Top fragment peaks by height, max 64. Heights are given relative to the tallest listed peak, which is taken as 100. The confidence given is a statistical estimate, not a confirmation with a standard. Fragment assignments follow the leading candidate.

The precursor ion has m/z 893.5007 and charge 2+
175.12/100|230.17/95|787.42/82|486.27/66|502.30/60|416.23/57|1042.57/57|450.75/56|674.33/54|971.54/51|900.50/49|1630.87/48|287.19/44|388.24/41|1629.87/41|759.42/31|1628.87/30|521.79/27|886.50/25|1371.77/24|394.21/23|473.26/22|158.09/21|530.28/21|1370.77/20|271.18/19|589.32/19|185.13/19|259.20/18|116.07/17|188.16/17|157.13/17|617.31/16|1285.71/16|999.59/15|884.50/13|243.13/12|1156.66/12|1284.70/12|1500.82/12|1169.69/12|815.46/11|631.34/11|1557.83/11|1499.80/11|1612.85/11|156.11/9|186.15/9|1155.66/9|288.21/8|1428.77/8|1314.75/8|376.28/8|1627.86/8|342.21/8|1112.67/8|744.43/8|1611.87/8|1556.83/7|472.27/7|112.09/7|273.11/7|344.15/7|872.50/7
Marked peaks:
y1: 175.12
y2: 288.21
y4: 502.30
y5: 631.34
y6: 744.43
y7: 815.46
y8: 886.50
y9: 999.59
y10: 1112.67
y11: 1169.69
y14: 1370.77
y15: 1499.80
b1: 287.19
b2: 416.23
b3: 473.26
b4: 530.28
b5: 617.31
b6: 674.33
b7: 787.42
b8: 900.50
b9: 971.54
b10: 1042.57
b11: 1155.66
b12: 1284.70
y1-NH3: 158.09
y2-NH3: 271.18
y3-NH3: 342.21
a1: 259.20
a2: 388.24
a5: 589.32
a7: 759.42
a8: 872.50
p-H2O^2: 884.50
LA-CO internal: 157.13
LA internal: 185.13
IE internal: 243.13
EE[Methyl] internal: 273.11
EE[Methyl]A internal: 344.15
immonium R-NH3: 112.09
intact tag: 230.17
b11 13C: 1156.66
b12 13C: 1285.71
y14 13C: 1371.77
Rank 1: [TMT6plex]-GEGGSGLLAAIEE[Methyl]AIR, highly likely
Modified residues: a TMT 6/10/11-plex tag on the N-terminus and methylation on E13; Calculated mass: 1784.9835 Da; Bond coverage: 14 of 15; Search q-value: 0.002; Protein's organism: Mus musculus; Observed mass: 1784.987 Da; Stretches of unproven order: E13-A14

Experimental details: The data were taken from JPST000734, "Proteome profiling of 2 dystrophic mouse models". Sample: Mus musculus. Sample details: strain: C57BL/6 background; material: tibialis anterior muscle; health: mixed: healthy and Duchenne muscular dystrophy models; time: 16 weeks of age; multiplexed genotypes: wild type, mdx, mdx52 (3 mice each); fraction: IEF fraction 46. The peptides result from digestion with trypsin. Instrument used: Q Exactive. Fragmentation used: HCD.